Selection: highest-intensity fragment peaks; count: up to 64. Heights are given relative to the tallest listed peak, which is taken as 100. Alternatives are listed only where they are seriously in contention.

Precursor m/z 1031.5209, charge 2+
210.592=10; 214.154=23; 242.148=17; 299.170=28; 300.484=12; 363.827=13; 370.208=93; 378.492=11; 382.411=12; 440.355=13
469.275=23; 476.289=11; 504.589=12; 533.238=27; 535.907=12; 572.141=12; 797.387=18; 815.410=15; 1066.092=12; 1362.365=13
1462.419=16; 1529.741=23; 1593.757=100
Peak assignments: {"533.238": "y4", "1593.757": "y13", "797.387": "y13^2", "242.148": "b2", "299.170": "b3", "370.208": "b4", "469.275": "b5", "214.154": "a2"}
Candidate: (cam)-AIGAVPLIQGEYM(ox)IPC(cam)EK (confidence 35%)

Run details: Organism(s): Homo sapiens. Digestion enzyme: trypsin. MS instrument: Orbitrap Fusion Lumos | fragmentation: HCD.